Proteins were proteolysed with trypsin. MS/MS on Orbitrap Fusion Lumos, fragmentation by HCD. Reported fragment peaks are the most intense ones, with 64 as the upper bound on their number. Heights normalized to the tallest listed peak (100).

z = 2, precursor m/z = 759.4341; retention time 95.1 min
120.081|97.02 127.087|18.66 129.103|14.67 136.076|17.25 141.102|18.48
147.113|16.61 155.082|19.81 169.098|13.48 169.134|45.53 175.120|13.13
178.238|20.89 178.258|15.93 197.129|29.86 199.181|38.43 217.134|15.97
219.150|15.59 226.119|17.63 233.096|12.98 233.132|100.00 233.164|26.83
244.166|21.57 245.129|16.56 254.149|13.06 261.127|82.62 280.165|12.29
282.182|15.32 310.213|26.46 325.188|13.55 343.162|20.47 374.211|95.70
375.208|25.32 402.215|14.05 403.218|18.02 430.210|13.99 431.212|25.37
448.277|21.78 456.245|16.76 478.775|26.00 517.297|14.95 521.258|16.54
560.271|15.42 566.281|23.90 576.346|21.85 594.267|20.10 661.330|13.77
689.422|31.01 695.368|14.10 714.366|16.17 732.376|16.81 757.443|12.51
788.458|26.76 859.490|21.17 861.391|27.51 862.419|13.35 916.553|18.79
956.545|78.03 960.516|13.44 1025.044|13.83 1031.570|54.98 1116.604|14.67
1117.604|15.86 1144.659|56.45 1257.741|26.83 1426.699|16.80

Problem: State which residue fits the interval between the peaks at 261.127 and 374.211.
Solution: That is a gap of 113.084, so it matches leucine or isoleucine (L/I) (residue mass 113.084).

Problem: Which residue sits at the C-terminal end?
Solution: Lysine, symbol K.

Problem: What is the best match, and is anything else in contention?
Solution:
  M[Oxidation]LLLDNIIQTTVK (prob. 99%)

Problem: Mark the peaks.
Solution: 233.132 -> a2 | 374.211 -> b3 | 261.127 -> b2 | 1144.659 -> y10 | 1031.570 -> y9 | 689.422 -> y6 | 197.129 -> b2-64 | 1257.741 -> y11 | 310.213 -> b3-64 | 448.277 -> y4 | 343.162 -> internal LDN | 916.553 -> y8 | 456.245 -> internal LLDN | 147.113 -> y1 | 129.103 -> y1-18

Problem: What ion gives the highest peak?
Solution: The peak at m/z 233.132 is the ion a2, which here means the first 2 residues (ML), charge 1+, minus CO.

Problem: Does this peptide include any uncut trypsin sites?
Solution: No, none.

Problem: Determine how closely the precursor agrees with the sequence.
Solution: The theoretical value, m/z 759.4340, yields a relative error of +0.1 ppm.